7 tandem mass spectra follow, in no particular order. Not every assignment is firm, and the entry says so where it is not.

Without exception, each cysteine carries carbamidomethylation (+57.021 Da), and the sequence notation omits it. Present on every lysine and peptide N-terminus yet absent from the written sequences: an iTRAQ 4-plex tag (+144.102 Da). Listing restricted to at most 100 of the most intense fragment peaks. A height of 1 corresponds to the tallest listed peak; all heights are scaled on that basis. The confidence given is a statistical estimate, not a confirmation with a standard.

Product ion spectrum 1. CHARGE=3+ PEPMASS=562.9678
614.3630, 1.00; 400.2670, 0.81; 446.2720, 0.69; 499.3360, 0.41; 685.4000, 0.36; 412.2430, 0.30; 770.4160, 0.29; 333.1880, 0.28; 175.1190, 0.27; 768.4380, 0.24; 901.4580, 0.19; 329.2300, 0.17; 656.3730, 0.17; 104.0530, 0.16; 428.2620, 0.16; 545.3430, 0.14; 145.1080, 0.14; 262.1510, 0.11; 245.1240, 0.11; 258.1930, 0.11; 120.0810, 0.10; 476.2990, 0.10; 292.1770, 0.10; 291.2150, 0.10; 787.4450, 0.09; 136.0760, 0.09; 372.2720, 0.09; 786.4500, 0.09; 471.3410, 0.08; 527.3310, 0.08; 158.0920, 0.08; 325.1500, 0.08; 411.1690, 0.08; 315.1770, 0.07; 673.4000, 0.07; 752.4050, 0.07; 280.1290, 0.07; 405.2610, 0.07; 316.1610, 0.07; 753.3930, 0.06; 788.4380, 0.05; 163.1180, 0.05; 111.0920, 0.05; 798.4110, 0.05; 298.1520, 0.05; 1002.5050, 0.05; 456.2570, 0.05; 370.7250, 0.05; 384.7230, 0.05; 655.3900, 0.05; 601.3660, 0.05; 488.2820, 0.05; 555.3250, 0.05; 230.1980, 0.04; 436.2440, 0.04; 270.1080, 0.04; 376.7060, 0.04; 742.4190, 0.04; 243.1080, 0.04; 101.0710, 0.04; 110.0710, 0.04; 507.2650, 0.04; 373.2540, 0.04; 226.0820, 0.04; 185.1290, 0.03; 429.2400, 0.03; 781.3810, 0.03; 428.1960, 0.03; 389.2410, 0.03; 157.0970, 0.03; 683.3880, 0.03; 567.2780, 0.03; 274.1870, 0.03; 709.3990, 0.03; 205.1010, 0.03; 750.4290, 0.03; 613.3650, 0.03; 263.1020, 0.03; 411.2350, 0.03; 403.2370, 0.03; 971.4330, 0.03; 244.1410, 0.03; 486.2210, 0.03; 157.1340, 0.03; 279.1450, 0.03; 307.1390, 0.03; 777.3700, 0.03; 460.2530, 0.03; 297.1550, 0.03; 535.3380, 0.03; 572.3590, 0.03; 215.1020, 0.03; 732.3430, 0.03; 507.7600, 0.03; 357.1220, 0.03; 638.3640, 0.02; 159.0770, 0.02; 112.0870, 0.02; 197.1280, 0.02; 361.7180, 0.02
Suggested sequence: LAAVDATMN[-17.0265]QVLASR, probability 75%
Neutral mass: 1685.882 Da
Fragment matches: Imm-Q = 101.0710 | Imm-M = 104.0530 | Imm-R-NH3 = 112.0870 | intact tag = 145.1080 | int(LA-CO) = 157.1340 | y1-NH3 = 158.0920 | int(AS) = 159.0770 | y1 = 175.1190 | int(LA) = 185.1290 | int(VD) = 215.1020 | int(N[-17.0265]Q) = 226.0820 | a1 = 230.1980 | y2-H2O = 244.1410 | y2-NH3 = 245.1240 | b1 = 258.1930 | y2 = 262.1510 | y3-H2O = 315.1770 | y3-NH3 = 316.1610 | int(N[-17.0265]QV) = 325.1500 | b2 = 329.2300 | y3 = 333.1880 | int(MN[-17.0265]Q) = 357.1220 | a3 = 372.2720 | y7-H2O++ = 376.7060 | b3 = 400.2670 | y4-H2O = 428.2620 | y4 = 446.2720 | a4 = 471.3410 | b4 = 499.3360 | y5-H2O = 527.3310 | y5 = 545.3430 | b5 = 614.3630 | y6-H2O = 655.3900 | y6-NH3 = 656.3730 | y6 = 673.4000 | b6 = 685.4000 | y7-H2O = 752.4050 | y7-NH3 = 753.3930 | b7-H2O = 768.4380 | y7 = 770.4160 | b7 = 786.4500 | y8 = 901.4580 | y9 = 1002.5050

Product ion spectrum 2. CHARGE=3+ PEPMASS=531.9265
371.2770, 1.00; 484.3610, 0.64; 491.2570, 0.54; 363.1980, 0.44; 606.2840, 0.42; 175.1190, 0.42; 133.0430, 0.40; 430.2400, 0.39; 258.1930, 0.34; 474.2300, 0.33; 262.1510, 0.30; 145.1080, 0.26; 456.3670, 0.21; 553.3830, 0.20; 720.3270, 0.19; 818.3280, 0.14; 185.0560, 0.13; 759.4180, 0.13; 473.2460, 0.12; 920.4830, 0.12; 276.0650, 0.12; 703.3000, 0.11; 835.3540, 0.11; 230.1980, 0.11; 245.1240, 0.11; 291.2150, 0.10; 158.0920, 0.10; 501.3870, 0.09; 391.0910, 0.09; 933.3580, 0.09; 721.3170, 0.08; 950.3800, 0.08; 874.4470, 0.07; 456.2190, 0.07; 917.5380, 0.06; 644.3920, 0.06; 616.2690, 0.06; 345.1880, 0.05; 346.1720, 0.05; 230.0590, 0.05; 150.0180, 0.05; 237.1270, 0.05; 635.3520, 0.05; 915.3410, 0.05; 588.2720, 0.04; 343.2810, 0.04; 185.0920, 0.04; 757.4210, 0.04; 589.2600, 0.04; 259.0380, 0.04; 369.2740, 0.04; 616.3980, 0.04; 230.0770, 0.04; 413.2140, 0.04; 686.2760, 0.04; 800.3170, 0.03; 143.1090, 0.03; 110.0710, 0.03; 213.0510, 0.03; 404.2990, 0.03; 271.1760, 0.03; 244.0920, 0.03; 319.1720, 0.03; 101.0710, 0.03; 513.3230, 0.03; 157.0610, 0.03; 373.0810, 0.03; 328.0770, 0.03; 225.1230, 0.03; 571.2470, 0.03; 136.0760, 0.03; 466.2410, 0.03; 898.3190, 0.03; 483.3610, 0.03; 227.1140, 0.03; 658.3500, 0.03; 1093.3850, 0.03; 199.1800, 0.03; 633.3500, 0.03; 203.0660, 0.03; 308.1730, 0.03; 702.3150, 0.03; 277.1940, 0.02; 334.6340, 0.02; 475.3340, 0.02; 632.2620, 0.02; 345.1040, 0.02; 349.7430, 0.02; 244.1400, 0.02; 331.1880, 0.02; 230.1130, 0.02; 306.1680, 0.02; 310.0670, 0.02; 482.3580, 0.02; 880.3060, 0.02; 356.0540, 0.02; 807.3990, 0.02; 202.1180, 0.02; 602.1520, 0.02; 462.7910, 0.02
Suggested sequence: ILICDN[+0.9840]NDQTSR, probability 98%
Modified residues: deamidation on N6
From protein: CUB and zona pellucida-like domain-containing protein 1 (Cuzd1, P70412)
Neutral mass: 1592.758 Da
Residues whose order the peaks leave open: none
Fragment matches: Imm-Q = 101.0710 | Imm-C(cam) = 133.0430 | intact tag = 145.1080 | y1-NH3 = 158.0920 | y1 = 175.1190 | int(QT-CO) = 202.1180 | int(N[+0.9840]N) = 230.0770 | int(QT) = 230.1130 | a1 = 230.1980 | y4-H2O++ = 237.1270 | int(DQ) = 244.0920 | y2-H2O = 244.1400 | y2-NH3 = 245.1240 | b1 = 258.1930 | y2 = 262.1510 | int(CD) = 276.0650 | a2 = 343.2810 | int(DN[+0.9840]N) = 345.1040 | y3-H2O = 345.1880 | y3-NH3 = 346.1720 | y3 = 363.1980 | b2 = 371.2770 | int(CDN[+0.9840]) = 391.0910 | a3 = 456.3670 | y4-H2O = 473.2460 | y4-NH3 = 474.2300 | b3 = 484.3610 | y4 = 491.2570 | y5-H2O = 588.2720 | y5-NH3 = 589.2600 | y5 = 606.2840 | a4 = 616.3980 | b4 = 644.3920 | y6-H2O = 702.3150 | y6-NH3 = 703.3000 | y6 = 720.3270 | b5 = 759.4180 | y7-NH3 = 818.3280 | y7 = 835.3540 | b6 = 874.4470 | y8-NH3 = 933.3580 | y8 = 950.3800 | y9-NH3 = 1093.3850

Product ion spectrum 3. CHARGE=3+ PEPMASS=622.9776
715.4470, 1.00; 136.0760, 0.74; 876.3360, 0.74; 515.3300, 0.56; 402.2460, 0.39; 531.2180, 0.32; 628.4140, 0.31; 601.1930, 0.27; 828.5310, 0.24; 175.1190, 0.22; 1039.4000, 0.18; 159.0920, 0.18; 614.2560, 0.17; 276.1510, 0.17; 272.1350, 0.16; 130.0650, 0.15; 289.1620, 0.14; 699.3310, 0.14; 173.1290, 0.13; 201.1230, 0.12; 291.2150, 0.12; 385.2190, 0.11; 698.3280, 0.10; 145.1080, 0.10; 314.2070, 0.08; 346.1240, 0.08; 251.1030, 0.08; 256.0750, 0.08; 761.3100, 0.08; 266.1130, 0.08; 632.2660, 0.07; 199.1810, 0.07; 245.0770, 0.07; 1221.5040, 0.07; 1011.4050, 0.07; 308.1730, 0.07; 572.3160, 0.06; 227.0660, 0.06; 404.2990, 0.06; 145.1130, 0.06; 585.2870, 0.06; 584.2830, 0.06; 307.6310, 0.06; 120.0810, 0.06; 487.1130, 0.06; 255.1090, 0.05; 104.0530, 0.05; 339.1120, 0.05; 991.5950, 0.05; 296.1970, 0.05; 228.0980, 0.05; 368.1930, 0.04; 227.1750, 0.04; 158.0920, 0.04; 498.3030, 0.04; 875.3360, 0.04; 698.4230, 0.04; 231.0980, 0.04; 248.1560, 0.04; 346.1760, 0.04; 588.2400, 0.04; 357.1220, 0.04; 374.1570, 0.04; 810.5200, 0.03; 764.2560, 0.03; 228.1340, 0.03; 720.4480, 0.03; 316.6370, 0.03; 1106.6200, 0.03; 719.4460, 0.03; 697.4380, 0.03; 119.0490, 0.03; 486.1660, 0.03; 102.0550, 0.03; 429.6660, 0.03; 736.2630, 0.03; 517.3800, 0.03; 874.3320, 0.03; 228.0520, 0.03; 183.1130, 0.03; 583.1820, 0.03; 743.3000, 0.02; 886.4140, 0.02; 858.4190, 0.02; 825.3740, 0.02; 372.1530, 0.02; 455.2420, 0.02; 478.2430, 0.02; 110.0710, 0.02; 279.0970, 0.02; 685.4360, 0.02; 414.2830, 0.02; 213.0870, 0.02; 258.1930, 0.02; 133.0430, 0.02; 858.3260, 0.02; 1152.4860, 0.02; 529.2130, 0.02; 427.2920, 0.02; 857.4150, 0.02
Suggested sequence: MP[+15.9949]CT[-18.0106]EDYLSLILNR, probability 75%
Neutral mass: 1865.911 Da
Fragment matches: Imm-E = 102.0550 | Imm-M = 104.0530 | Imm-C(cam) = 133.0430 | Imm-Y = 136.0760 | intact tag = 145.1080 | y1-NH3 = 158.0920 | int(LS-CO) = 173.1290 | y1 = 175.1190 | int(LS-H2O) = 183.1130 | int(LI-CO) = 199.1810 | int(LS) = 201.1230 | int(T[-18.0106]E) = 213.0870 | int(ED-H2O) = 227.0660 | int(LI) = 227.1750 | int(LN) = 228.1340 | int(ED) = 245.0770 | a1 = 248.1560 | int(DY-CO) = 251.1030 | y2-NH3 = 272.1350 | b1 = 276.1510 | int(DY) = 279.0970 | y2 = 289.1620 | int(LSL-H2O) = 296.1970 | int(LSL) = 314.2070 | int(P[+15.9949]CT[-18.0106]-H2O) = 339.1120 | int(P[+15.9949]CT[-18.0106]) = 357.1220 | y3-NH3 = 385.2190 | y3 = 402.2460 | int(LSLI) = 427.2920 | int(P[+15.9949]CT[-18.0106]E) = 486.1660 | y4-NH3 = 498.3030 | y4 = 515.3300 | b3-H2O = 531.2180 | int(P[+15.9949]CT[-18.0106]ED) = 601.1930 | b4-H2O = 614.2560 | y5 = 628.4140 | b4 = 632.2660 | y6-H2O = 697.4380 | y6-NH3 = 698.4230 | y6 = 715.4470 | b5-H2O = 743.3000 | b5 = 761.3100 | int(P[+15.9949]CT[-18.0106]EDY) = 764.2560 | y7-H2O = 810.5200 | y7 = 828.5310 | b6-H2O = 858.3260 | b6 = 876.3360 | y8 = 991.5950 | a7 = 1011.4050 | b7 = 1039.4000 | y9 = 1106.6200 | b8 = 1152.4860 | b9-H2O = 1221.5040

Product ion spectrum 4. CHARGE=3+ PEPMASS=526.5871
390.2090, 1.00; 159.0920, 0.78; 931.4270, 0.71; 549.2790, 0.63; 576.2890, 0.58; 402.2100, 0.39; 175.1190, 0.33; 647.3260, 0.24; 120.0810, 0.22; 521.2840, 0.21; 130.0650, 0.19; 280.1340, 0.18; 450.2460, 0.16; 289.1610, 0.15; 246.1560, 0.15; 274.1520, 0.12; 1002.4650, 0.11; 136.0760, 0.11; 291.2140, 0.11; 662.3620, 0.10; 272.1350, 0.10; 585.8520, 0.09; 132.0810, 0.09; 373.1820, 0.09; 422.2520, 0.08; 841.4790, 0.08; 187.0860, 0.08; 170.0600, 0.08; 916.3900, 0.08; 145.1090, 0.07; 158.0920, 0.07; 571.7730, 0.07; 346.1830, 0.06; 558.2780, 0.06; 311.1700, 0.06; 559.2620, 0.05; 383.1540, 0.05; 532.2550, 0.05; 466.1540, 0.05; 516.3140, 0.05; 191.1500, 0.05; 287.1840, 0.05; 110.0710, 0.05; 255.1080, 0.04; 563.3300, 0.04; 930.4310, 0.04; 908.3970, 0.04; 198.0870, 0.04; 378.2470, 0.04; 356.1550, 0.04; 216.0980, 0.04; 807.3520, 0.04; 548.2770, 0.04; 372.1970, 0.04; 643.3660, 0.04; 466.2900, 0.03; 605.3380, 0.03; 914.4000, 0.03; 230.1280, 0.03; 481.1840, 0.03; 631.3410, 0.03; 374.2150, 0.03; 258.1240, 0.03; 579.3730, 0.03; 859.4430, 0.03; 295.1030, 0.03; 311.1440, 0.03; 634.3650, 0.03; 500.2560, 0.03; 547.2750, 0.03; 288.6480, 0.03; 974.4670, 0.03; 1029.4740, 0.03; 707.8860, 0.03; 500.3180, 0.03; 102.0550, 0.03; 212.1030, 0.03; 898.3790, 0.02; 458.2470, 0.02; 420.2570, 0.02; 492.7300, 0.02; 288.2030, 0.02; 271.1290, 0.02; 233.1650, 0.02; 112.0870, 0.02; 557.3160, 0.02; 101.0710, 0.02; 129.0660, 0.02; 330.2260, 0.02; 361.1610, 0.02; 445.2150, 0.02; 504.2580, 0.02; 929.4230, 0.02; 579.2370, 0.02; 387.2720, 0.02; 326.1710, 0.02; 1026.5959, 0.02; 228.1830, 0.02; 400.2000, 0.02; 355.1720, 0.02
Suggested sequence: EQFLD[-18.0106]GDAWTNR, probability 45%; else EQFLDGD[-18.0106]AWTNR, probability 45%
From protein: Calreticulin (Calr, P14211)
Neutral mass: 1576.739 Da
Fragment matches under the best match: Imm-Q = 101.0710 | Imm-E = 102.0550 | Imm-R-NH3 = 112.0870 | Imm-F = 120.0810 | intact tag = 145.1090 | y1-NH3 = 158.0920 | Imm-W = 159.0920 | y1 = 175.1190 | int(TN-H2O) = 198.0870 | int(TN) = 216.0980 | int(AW-CO) = 230.1280 | a1 = 246.1560 | int(AW) = 258.1240 | y2-NH3 = 272.1350 | b1 = 274.1520 | y4-NH3++ = 280.1340 | y4++ = 288.6480 | y2 = 289.1610 | y3-H2O = 372.1970 | y3-NH3 = 373.1820 | a2 = 374.2150 | int(LD[-18.0106]GD) = 383.1540 | y3 = 390.2090 | b2 = 402.2100 | a3 = 521.2840 | b3-NH3 = 532.2550 | b3 = 549.2790 | y4-H2O = 558.2780 | y4-NH3 = 559.2620 | y4 = 576.2890 | a4 = 634.3650 | y5 = 647.3260 | b4 = 662.3620 | y8-H2O = 898.3790 | b7-NH3 = 914.4000 | y8 = 916.3900 | b7 = 931.4270 | a8 = 974.4670 | b8 = 1002.4650 | y9 = 1029.4740

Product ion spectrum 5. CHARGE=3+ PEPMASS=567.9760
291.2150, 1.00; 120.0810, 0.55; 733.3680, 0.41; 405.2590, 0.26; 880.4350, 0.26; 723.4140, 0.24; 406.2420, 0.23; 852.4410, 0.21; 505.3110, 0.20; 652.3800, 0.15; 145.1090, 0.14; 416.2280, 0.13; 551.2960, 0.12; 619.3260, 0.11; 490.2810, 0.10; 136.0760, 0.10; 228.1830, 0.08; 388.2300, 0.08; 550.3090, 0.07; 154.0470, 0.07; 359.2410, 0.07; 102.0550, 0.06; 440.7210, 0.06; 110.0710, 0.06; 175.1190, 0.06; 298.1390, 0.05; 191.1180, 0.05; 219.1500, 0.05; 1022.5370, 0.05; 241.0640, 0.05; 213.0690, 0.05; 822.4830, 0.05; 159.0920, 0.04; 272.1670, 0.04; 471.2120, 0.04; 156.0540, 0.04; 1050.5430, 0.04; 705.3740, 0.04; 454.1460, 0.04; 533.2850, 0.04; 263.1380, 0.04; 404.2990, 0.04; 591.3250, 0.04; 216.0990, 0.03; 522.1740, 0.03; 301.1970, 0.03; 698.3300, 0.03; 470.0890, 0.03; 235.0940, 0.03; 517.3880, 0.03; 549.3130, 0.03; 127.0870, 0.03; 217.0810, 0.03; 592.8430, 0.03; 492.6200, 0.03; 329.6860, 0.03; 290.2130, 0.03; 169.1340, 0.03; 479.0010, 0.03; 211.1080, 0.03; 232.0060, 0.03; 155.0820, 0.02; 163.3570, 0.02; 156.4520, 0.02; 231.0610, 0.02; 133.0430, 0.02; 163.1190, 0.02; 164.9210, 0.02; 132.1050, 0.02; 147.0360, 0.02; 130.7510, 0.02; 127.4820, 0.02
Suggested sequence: unidentified
Neutral mass: 1700.906 Da

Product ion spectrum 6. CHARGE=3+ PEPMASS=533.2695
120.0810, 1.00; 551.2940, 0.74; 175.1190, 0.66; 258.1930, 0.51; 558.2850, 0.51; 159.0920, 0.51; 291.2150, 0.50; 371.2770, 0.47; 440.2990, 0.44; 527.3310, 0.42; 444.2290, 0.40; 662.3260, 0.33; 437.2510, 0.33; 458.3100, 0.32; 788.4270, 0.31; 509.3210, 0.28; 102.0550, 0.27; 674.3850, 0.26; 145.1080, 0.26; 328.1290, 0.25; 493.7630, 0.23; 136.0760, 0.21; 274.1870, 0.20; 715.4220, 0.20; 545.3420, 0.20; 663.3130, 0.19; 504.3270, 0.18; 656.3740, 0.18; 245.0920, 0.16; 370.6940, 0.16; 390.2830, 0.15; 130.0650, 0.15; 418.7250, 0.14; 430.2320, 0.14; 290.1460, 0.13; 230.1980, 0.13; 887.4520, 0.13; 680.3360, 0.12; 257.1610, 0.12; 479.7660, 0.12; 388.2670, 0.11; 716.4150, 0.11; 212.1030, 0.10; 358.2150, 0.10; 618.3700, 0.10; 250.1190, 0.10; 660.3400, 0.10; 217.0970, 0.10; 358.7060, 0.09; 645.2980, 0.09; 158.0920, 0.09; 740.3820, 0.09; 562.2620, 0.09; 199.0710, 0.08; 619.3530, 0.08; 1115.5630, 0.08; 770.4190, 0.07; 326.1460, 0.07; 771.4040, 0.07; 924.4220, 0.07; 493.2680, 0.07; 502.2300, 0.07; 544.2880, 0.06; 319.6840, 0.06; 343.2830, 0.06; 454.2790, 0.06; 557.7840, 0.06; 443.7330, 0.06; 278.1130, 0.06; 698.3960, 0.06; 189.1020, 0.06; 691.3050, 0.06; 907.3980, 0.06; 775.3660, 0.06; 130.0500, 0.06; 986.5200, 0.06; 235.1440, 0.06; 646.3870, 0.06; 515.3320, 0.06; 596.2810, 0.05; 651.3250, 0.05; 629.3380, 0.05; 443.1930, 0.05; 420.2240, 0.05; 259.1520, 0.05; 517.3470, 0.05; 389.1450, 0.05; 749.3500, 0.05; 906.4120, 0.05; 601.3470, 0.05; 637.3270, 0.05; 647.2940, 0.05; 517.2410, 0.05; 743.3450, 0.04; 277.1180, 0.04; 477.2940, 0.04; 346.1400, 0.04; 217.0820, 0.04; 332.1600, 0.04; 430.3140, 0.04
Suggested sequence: no reliable match
Neutral mass: 1596.787 Da

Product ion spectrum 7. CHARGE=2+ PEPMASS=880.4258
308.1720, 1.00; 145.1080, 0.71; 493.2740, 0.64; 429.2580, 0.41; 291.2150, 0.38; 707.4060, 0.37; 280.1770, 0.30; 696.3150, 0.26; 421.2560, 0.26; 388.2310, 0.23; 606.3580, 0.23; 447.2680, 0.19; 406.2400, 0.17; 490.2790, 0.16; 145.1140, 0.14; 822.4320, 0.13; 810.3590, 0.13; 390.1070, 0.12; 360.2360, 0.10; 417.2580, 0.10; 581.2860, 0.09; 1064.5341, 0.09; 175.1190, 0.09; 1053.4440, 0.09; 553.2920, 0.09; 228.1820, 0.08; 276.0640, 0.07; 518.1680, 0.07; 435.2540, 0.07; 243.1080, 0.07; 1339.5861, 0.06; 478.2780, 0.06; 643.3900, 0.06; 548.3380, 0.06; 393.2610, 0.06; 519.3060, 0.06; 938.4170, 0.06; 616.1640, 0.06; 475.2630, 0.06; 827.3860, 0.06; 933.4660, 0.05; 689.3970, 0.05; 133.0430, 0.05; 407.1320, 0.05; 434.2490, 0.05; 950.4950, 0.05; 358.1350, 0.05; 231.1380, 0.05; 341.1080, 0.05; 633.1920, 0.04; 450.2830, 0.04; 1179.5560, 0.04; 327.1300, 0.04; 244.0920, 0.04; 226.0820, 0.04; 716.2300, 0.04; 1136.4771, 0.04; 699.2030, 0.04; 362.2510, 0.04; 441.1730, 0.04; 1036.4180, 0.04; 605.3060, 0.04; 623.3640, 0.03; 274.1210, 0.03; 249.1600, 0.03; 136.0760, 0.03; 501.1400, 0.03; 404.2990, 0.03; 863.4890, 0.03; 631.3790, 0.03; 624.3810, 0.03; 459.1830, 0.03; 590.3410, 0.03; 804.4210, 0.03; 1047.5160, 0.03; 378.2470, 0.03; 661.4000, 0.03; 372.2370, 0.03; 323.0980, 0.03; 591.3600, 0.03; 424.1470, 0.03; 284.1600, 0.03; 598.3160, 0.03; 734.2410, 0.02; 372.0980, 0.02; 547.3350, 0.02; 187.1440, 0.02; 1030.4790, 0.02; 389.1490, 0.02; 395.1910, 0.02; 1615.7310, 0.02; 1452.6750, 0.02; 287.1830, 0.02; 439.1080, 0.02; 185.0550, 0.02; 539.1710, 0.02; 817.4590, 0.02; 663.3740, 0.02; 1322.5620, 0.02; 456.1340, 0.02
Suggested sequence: YICDNQDTISS[+27.9949]K, probability 70%; else YICDNQDTIS[+27.9949]SK, probability 20%
From protein: Albumin (ALB, P02769)
Neutral mass: 1758.837 Da
Fragment matches under the best match: Imm-C(cam) = 133.0430 | Imm-Y = 136.0760 | intact tag = 145.1080 | int(NQ) = 243.1080 | int(QD) = 244.0920 | int(IC) = 274.1210 | int(CD) = 276.0640 | a1 = 280.1770 | y1 = 291.2150 | b1 = 308.1720 | int(DNQ) = 358.1350 | y2-H2O = 388.2310 | int(ICD) = 389.1490 | int(CDN) = 390.1070 | a2 = 393.2610 | y2 = 406.2400 | b2 = 421.2560 | int(NQDT) = 459.1830 | y3-H2O = 475.2630 | y3 = 493.2740 | int(CDNQ) = 518.1680 | a3 = 553.2920 | b3 = 581.2860 | y4 = 606.3580 | y5-H2O = 689.3970 | b4 = 696.3150 | y5 = 707.4060 | y6-H2O = 804.4210 | b5 = 810.3590 | y6 = 822.4320 | y7-NH3 = 933.4660 | b6 = 938.4170 | y7 = 950.4950 | b7-NH3 = 1036.4180 | y8-NH3 = 1047.5160 | b7 = 1053.4440 | y8 = 1064.5341 | b8-H2O = 1136.4771 | y9 = 1179.5560 | y10-NH3 = 1322.5620 | y10 = 1339.5861 | y11 = 1452.6750

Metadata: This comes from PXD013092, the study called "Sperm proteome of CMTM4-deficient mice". Sampled organism(s): Mus musculus. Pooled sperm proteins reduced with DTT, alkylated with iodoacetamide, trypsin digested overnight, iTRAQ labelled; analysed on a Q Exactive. Sample details: material: sperm; itraq mix: Cmtm4 knockout and wild type. Protein cleavage by trypsin. Instrument = Q Exactive.